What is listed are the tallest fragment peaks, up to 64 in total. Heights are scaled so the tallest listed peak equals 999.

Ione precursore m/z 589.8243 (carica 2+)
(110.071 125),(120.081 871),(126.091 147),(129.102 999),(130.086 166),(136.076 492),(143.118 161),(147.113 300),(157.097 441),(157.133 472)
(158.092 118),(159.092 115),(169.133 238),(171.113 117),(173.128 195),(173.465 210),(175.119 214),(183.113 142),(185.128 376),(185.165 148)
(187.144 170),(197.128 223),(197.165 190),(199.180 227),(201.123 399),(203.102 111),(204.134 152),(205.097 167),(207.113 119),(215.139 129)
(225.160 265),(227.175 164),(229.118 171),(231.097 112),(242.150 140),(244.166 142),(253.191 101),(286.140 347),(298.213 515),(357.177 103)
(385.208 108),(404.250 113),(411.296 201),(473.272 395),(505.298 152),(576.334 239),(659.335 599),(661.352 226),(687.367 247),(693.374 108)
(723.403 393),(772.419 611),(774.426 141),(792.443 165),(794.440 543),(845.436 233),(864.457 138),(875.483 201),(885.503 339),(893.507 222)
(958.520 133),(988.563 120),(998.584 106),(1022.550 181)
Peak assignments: 147.113 y(1); 204.134 y(2); 404.250 y(4); 505.298 y(5); 576.334 y(6); 723.403 y(7); 794.440 y(8); 893.507 y(9); 1022.550 y(10); 157.097 b(2); 286.140 b(3); 385.208 b(4); 130.086 y(1)-NH3; 129.102 a(2); 120.081 immonium F
First choice: GVEVAFATSLGK (confidence 0.99)
Monoisotopic mass: 1177.6343 Da
Mass error: -0.2 ppm
Share of listed intensity explained: 33%
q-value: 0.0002
Residues whose order the peaks leave open: G1-V2, S9-L10

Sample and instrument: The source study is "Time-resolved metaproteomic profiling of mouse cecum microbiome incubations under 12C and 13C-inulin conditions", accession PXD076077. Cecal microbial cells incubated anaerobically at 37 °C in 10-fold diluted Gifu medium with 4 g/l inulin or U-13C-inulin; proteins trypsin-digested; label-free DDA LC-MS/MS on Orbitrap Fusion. Protein cleavage by trypsin. These are HCD spectra acquired on Orbitrap Fusion.